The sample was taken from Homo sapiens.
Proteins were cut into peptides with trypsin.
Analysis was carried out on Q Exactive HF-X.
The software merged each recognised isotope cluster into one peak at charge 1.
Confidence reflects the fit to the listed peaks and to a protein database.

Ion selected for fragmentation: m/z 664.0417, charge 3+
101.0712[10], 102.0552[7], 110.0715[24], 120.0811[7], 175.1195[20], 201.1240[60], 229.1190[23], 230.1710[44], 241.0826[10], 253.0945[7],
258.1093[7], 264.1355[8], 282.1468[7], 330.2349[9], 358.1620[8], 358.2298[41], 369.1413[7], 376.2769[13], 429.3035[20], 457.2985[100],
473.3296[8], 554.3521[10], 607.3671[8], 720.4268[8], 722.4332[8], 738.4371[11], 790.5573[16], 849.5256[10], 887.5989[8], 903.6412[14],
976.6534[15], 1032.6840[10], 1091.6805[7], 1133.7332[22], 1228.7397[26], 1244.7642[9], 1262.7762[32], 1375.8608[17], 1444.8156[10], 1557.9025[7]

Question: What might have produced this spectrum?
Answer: DLEEQIETELGK(tmt)K(tmt), probability 99%

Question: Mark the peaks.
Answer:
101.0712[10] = Q immonium, 102.0552[7] = E immonium, 110.0715[24] = unassigned, 120.0811[7] = unassigned, 175.1195[20] = unassigned, 201.1240[60] = a2, 229.1190[23] = b2, 230.1710[44] = tag ion, 241.0826[10] = unassigned, 253.0945[7] = unassigned,
258.1093[7] = unassigned, 264.1355[8] = unassigned, 282.1468[7] = unassigned, 330.2349[9] = unassigned, 358.1620[8] = b3, 358.2298[41] = unassigned, 369.1413[7] = unassigned, 376.2769[13] = y1, 429.3035[20] = unassigned, 457.2985[100] = unassigned,
473.3296[8] = unassigned, 554.3521[10] = unassigned, 607.3671[8] = unassigned, 720.4268[8] = unassigned, 722.4332[8] = unassigned, 738.4371[11] = unassigned, 790.5573[16] = y3, 849.5256[10] = unassigned, 887.5989[8] = unassigned, 903.6412[14] = y4,
976.6534[15] = unassigned, 1032.6840[10] = y5, 1091.6805[7] = unassigned, 1133.7332[22] = y6, 1228.7397[26] = unassigned, 1244.7642[9] = y7-H2O, 1262.7762[32] = y7, 1375.8608[17] = y8, 1444.8156[10] = unassigned, 1557.9025[7] = unassigned

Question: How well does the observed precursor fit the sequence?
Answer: We calculate m/z 664.0418, so the error is -0.2 ppm.

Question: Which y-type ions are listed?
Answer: y1, y3, y4, y5, y6, y7 and y8.

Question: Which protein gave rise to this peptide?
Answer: Coiled-coil domain-containing protein 22 (CCDC22, O60826), residues 586 to 598.

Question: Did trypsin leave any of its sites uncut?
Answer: Yes: after K12 (1 in all).